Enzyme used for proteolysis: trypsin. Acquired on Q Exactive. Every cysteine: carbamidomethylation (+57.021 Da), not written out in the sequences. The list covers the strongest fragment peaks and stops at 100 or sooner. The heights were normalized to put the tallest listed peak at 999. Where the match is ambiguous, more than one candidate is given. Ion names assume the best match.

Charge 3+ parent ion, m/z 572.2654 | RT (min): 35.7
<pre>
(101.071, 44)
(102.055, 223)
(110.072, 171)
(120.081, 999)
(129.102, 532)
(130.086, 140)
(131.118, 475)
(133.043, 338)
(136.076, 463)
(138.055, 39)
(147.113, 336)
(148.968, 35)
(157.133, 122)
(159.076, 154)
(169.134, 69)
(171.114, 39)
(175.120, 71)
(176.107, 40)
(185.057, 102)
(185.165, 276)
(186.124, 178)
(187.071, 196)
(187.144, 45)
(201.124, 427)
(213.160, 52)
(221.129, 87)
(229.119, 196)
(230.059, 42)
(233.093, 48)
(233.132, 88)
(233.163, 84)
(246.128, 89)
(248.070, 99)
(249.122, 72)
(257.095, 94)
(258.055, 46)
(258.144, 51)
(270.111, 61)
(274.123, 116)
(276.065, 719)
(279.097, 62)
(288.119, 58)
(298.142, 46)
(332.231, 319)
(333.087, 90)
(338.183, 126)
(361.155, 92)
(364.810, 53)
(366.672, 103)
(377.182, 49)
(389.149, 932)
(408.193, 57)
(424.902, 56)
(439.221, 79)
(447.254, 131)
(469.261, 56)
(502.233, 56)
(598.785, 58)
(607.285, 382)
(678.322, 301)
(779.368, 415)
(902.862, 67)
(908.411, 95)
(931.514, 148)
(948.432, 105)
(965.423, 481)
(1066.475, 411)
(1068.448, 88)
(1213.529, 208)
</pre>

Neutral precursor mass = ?
The calculation (m/z − 1.00728) × 3 returns 1713.774 Da.

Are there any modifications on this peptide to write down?
No, none to report.

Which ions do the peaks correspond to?
mz,ion
120.081,Imm-F
389.149,b3+
276.065,int CD
129.102,y1-H2O+
965.423,y9+
201.124,int DL-CO
779.368,y7+
1066.475,y10+
607.285,y5+
133.043,Imm-C(cam)
147.113,y1+
332.231,y3+
678.322,y6+
102.055,Imm-E
1213.529,y11+
187.071,int GE
229.119,int DL
186.124,int GK
159.076,int TG
130.086,y1-NH3+
447.254,y4+
274.123,b2+
248.070,int CD-CO
908.411,y8+
361.155,a3+
333.087,int CDG
246.128,a2+
221.129,int FT-CO
249.122,int FT
288.119,int TGE
502.233,b4+

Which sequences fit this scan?
LCDLFTGETACDGKK (prob. 0.99)